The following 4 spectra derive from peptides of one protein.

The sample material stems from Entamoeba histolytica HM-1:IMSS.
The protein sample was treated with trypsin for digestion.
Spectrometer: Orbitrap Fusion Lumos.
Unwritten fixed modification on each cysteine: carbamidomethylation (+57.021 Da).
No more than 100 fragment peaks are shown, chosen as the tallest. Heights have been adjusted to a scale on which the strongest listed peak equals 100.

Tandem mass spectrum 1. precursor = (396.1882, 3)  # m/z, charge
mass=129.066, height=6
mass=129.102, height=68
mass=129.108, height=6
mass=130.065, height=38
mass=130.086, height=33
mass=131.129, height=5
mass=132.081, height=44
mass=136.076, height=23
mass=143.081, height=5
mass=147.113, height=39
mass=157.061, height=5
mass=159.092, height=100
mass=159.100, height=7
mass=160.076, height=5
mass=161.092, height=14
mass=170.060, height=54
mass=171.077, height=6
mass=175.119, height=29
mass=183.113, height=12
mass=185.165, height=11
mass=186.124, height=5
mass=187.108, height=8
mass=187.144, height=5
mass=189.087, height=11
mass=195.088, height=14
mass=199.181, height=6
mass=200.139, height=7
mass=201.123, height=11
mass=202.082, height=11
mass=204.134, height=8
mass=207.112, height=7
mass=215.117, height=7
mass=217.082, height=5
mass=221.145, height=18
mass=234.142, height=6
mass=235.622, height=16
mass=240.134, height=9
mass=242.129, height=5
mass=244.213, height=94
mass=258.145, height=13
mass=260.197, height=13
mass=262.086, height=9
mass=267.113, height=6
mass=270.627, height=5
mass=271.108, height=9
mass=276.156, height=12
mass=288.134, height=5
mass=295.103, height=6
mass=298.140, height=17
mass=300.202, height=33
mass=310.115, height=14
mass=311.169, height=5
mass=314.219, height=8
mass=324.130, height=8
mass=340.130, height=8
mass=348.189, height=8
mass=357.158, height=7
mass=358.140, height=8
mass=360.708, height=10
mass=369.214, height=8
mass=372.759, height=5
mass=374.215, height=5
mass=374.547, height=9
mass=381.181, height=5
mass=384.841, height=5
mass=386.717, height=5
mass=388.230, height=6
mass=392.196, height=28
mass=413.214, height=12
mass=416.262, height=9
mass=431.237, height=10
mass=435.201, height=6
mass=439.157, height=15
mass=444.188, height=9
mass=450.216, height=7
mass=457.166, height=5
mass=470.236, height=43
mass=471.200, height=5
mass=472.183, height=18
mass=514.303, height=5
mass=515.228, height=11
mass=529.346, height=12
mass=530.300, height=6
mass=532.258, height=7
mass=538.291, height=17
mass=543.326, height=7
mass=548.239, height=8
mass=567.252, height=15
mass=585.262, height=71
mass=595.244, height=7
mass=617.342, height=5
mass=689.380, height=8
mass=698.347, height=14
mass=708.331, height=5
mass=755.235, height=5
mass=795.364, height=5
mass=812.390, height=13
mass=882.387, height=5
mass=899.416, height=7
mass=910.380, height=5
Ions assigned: 147.113 y1+ +K, 276.156 y2+ +E, 413.214 y3+ +H, 207.112 y3++, 470.236 y4+ +G, 235.622 y4++, 585.262 y5+ +D, 698.347 y6+ +I, 812.390 y7+ +N, 899.416 y8+ +S, 450.216 y8++, 288.134 b2+ +WT, 129.102 y1-H2O+, 130.086 y1-NH3+, 258.145 y2-H2O+, 567.252 y5-H2O+, 795.364 y7-NH3+, 882.387 y8-NH3+, 357.158 b3-H2O+, 471.200 b4-H2O+, 472.183 b4-NH3+, 310.115 int. DGH, 324.130 int. GHE, 439.157 int. DGHE, 159.092 imm(W)
Rank 1: WTSNIDGHEK
How sure: 99%

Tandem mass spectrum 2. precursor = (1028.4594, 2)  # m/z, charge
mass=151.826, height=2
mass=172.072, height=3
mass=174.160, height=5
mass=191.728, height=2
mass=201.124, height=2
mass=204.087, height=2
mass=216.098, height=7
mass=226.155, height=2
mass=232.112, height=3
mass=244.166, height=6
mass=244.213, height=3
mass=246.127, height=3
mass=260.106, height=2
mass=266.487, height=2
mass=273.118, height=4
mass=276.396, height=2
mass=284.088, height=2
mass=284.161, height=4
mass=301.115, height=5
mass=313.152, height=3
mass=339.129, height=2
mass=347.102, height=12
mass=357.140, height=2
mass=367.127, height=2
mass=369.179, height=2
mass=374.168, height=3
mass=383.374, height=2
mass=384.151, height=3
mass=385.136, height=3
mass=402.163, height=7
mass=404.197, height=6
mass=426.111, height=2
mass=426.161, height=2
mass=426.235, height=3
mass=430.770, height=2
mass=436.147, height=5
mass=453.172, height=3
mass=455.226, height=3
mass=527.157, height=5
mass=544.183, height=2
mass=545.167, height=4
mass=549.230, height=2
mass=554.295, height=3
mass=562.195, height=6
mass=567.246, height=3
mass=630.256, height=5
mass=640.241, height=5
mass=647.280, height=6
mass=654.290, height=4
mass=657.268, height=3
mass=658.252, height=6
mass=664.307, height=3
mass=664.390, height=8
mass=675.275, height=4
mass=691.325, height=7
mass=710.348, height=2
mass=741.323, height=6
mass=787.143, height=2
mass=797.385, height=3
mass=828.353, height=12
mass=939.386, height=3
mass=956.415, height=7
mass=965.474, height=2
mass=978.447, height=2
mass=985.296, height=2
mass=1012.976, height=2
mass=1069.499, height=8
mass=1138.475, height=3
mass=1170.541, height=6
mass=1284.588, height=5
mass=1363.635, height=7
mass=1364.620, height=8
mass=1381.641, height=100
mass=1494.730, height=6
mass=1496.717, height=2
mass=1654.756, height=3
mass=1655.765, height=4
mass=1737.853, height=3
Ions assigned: 244.166 y2+ +PK, 404.197 y3+ +C, 654.290 y5+ +SY, 741.323 y6+ +S, 828.353 y7+ +S, 956.415 y8+ +Q, 1069.499 y9+ +L, 1170.541 y10+ +T, 1284.588 y11+ +N, 1381.641 y12+ +P, 691.325 y12++, 1494.730 y13+ +I, 1654.756 y14+ +C, 216.098 b2+ +TN, 273.118 b3+ +G, 402.163 b4+ +E, 562.195 b5+ +C, 675.275 b6+ +I, 226.155 y2-H2O+, 939.386 y8-NH3+, 1363.635 y12-H2O+, 1364.620 y12-NH3+, 384.151 b4-H2O+, 385.136 b4-NH3+, 544.183 b5-H2O+, 545.167 b5-NH3+, 657.268 b6-H2O+, 658.252 b6-NH3+, 374.168 a4+, 647.280 a6+, 172.072 int. NG, 301.115 int. NGE, 313.152 int. PNT, 347.102 int. GEC, 426.235 int. IPNT, 554.295 int. PNTLQ, 1655.765 y14+ 13C
Rank 1: TNGECIPNTLQSSSYCPK
How sure: 99%

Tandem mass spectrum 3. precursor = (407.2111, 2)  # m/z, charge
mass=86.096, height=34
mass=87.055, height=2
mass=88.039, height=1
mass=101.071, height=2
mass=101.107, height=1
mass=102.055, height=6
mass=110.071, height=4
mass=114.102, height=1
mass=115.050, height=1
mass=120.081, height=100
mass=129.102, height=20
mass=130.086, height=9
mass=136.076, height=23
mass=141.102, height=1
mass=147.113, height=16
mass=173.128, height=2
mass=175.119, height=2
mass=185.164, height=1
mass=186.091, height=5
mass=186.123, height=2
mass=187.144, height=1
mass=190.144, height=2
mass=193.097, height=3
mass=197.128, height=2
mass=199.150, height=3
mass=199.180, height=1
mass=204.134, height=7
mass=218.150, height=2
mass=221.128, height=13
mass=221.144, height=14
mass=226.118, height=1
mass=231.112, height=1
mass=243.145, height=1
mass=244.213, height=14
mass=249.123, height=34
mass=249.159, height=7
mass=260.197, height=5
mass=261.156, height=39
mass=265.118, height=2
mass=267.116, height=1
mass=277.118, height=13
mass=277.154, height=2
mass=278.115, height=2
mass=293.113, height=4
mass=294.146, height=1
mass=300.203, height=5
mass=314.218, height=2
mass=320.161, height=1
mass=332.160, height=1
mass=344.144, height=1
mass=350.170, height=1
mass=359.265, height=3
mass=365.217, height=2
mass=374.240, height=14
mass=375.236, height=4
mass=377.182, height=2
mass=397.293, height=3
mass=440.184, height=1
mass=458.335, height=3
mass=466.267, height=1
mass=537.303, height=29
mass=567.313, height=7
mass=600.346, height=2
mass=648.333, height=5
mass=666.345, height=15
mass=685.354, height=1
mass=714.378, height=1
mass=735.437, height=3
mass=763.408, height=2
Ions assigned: 147.113 y1+ +K, 204.134 y2+ +G, 261.156 y3+ +G, 374.240 y4+ +I, 537.303 y5+ +Y, 666.345 y6+ +E, 277.118 b2+ +FE, 440.184 b3+ +Y, 129.102 y1-H2O+, 130.086 y1-NH3+, 186.123 y2-H2O+, 243.145 y3-H2O+, 648.333 y6-H2O+, 249.123 a2+, 87.055 int. GG-CO, 115.050 int. GG, 249.159 int. YI-CO, 265.118 int. EY-CO, 277.154 int. YI, 293.113 int. EY, 86.096 imm(L/I), 101.107 imm(K), 102.055 imm(E), 120.081 imm(F), 136.076 imm(Y)
Rank 1: FEYIGGK
How sure: 99%

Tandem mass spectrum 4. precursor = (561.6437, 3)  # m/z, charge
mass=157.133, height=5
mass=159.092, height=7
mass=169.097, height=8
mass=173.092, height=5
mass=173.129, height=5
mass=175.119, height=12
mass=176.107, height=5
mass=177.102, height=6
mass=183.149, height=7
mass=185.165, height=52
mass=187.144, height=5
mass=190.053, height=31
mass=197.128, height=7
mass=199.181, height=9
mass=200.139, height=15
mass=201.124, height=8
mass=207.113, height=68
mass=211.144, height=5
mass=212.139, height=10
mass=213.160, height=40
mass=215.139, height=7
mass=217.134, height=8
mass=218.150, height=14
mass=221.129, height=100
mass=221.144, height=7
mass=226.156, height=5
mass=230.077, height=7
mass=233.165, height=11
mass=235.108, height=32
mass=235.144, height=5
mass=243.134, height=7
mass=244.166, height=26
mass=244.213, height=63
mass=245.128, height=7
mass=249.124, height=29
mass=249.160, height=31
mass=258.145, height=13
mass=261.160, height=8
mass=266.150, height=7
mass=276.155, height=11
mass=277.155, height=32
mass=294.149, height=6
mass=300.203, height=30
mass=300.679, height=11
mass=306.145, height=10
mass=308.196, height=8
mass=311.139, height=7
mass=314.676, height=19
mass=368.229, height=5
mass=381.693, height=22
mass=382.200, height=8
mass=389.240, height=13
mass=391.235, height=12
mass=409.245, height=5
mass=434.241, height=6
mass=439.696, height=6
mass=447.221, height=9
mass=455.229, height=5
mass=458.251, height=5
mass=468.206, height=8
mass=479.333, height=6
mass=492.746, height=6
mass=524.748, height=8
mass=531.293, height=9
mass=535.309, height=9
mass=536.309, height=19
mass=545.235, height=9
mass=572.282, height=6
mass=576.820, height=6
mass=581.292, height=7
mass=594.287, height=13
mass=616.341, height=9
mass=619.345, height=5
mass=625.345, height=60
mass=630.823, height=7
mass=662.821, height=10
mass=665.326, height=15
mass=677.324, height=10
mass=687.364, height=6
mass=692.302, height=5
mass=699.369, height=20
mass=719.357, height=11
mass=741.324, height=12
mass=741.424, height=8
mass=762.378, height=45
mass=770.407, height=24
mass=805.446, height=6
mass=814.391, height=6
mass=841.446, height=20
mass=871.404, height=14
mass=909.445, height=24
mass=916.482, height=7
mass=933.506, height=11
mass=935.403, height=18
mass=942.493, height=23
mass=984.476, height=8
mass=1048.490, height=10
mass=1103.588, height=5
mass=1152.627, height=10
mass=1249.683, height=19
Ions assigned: 276.155 y2+ +EK, 389.240 y3+ +L, 536.309 y4+ +F, 699.369 y5+ +Y, 770.407 y6+ +A, 841.446 y7+ +A, 942.493 y8+ +T, 1152.627 y10+ +PL, 576.820 y10++, 1249.683 y11+ +P, 625.345 y11++, 235.108 b2+ +YA, 306.145 b3+ +A, 434.241 b4+ +K, 531.293 b5+ +P, 266.150 b5++, 314.676 b6++ +P, 741.424 b7+ +L, 258.145 y2-H2O+, 616.341 y11-H2O++, 207.113 a2+, 308.196 int. PPL, 368.229 int. AAKP, 409.245 int. PPLT
Rank 1: YAAKPPLTAAYFLEK
How sure: 99%

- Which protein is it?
  Gal/GalNAc lectin heavy subunit, putative (EHI_046650, C4M7A1).

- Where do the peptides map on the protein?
  YAAKPPLTAAYFLEK (141-155), FEYIGGK (172-178), TNGECIPNTLQSSSYCPK (507-524), WTSNIDGHEK (1034-1043).

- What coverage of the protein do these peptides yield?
  Covered residues: 50/1207 (4%).